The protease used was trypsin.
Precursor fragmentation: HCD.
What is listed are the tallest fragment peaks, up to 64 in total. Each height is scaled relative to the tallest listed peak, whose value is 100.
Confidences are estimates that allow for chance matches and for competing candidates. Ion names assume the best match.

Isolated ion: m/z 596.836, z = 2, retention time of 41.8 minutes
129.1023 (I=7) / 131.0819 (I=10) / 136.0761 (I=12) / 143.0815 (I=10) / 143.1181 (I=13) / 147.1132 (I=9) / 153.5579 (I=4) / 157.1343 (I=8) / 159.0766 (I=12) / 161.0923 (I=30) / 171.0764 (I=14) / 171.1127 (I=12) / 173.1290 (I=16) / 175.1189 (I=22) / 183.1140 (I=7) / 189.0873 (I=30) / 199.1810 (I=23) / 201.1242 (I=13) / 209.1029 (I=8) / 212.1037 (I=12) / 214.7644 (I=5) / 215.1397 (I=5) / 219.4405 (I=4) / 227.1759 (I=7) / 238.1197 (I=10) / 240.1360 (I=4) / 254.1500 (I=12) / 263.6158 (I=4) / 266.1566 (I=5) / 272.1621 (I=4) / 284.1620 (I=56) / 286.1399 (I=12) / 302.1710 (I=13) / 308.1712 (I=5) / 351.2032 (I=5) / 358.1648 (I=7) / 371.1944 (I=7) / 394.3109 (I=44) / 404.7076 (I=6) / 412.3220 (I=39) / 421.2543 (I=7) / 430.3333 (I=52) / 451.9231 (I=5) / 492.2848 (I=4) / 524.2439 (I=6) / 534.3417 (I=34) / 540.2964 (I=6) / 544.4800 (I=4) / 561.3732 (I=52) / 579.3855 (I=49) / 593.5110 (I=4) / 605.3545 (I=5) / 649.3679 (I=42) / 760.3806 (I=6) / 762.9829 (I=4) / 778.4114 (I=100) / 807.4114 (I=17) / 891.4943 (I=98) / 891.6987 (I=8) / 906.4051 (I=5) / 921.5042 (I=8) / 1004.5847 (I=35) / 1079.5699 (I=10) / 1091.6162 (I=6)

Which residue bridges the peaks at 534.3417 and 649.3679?
Subtraction gives 115.0262, which matches the residue mass of aspartate (D) (115.0269).

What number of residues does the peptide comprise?
Its length is 10 residues.

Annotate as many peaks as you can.
ion	m/z
y1 +R	175.1189
y3 +FV	421.2543
y4 +L	534.3417
y5 +D	649.3679
y6 +E	778.4114
y7 +L	891.4943
y8 +L	1004.5847
y9 +S	1091.6162
b2 +TS	189.0873
b3 +L	302.1710
b2-H2O	171.0764
b3-H2O	284.1620
a2	161.0923
internal SL-CO	173.1290
internal SL-H2O	183.1140
internal LL-CO	199.1810
internal SL	201.1242
internal LL	227.1759

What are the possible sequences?
TSLLEDLFVR
P(correct): 99%
Alternatives: none